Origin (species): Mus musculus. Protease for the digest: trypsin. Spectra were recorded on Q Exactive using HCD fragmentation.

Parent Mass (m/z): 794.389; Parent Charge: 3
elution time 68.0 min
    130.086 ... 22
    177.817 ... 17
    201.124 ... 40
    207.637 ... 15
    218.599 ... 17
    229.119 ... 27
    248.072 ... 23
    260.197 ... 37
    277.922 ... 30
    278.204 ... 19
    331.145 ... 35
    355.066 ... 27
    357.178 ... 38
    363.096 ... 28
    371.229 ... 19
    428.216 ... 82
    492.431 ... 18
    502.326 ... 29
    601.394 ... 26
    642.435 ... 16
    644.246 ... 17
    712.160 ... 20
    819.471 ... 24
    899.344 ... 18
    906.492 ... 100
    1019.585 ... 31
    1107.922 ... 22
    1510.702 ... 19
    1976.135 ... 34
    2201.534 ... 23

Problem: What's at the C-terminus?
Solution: The residue is lysine (K).

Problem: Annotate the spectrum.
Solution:
y8 906.492
b4 428.216
a2 201.124
b3 357.178
y2 260.197
internal-IC(cam)G 331.145
y9 1019.585
y4 502.326
internal-SC(cam)D 363.096
b2 229.119
y5 601.394
y7 819.471
internal-SC(cam) 248.072
y1-17 130.086
y13 1510.702
y3-18 371.229

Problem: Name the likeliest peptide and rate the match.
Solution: DLQAIC(cam)GLSC(cam)DELSSMVLELK
Est. probability: 99%

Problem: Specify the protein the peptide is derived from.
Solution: Thrombospondin-1 (Thbs1, P35441), residues 265 to 285.

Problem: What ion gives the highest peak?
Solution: The ion y8 accounts for m/z 906.492: the last 8 residues (SSMVLELK), charge 1+.

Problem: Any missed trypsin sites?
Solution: No.

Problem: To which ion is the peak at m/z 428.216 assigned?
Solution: m/z 428.216 is labelled b4, which refers to the first 4 residues (DLQA), charge 1+.